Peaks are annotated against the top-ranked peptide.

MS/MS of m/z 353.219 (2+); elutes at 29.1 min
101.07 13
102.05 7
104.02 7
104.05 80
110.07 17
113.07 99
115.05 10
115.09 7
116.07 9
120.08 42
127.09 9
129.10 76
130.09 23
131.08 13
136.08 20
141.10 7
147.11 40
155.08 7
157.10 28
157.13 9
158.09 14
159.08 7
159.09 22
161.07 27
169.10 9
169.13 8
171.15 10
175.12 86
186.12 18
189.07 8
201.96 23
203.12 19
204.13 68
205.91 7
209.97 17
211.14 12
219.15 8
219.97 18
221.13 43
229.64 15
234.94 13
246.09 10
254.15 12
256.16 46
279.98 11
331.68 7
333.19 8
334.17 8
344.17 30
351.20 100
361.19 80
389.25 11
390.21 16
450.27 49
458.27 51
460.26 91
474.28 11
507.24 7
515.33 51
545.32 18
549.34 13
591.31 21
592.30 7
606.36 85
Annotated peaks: 147.11 [y1 +K], 204.13 [y2 +G], 351.20 [y3 +F], 450.27 [y4 +V], 549.34 [y5 +V], 606.36 [y6 +G], 157.10 [b2 +VG], 256.16 [b3 +V], 130.09 [y1-NH3], 186.12 [y2-H2O], 333.19 [y3-H2O], 334.17 [y3-NH3], 129.10 [a2], 120.08 [Imm-F]
Putative peptide: VGVVFGK
Confidence: 99%
Other contenders: n/a
Elemental formula: C34H56N8O8
Calculated monoisotopic mass: 704.4221 Da
Backbone bonds with an ion: 6 of 6

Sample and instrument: The protease used was trypsin. Acquisition was done on Q Exactive HF.